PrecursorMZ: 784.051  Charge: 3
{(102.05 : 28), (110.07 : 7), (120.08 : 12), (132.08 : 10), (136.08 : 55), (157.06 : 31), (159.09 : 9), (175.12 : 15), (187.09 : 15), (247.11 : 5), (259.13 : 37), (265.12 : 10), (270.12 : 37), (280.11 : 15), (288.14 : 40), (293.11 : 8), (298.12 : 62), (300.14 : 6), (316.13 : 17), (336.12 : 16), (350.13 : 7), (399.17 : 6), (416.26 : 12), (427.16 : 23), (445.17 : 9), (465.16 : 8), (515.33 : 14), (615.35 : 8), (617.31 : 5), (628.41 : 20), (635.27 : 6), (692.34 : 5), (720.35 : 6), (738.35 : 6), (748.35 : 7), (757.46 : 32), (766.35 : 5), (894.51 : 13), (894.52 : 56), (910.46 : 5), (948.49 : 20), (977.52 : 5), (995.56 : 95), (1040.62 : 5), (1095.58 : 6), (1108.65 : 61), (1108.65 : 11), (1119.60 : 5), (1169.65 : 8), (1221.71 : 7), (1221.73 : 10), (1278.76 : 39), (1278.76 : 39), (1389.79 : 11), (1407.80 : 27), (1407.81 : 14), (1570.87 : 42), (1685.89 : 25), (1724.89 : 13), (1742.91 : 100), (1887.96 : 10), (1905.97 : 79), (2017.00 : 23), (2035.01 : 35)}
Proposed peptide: EWEYGDYEGLLTHEIVQLR [99%]
Mods: none | Chemical formula: C107H156N26O34 | Calculated monoisotopic mass: 2349.1277 Da | Share of listed intensity explained: 71% | Backbone bonds with an ion: 16 of 18 | Neutral mass: 2349.131 Da | Order not shown by the fragments: E1-W2, Q17-L18
Fragment annotation:
y1	175.12
y3	416.26
y4	515.33
y5	628.41
y6	757.46
y7	894.52
y8	995.56
y9	1108.65
y10	1221.73
y11	1278.76
y12	1407.80
y13	1570.87
y14	1685.89
y15	1742.91
y16	1905.97
y17	2035.01
b2	316.13
b3	445.17
y12-H2O	1389.79
y15-H2O	1724.89
y16-H2O	1887.96
y17-H2O	2017.00
b2-H2O	298.12
b3-H2O	427.16
a1	102.05
internal EY-CO	265.12
internal EY	293.11
internal YGD	336.12
internal EYG	350.13
internal EYGD	465.16
H immonium	110.07
Y immonium	136.08
W immonium	159.09

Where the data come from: Protease for the digest: trypsin.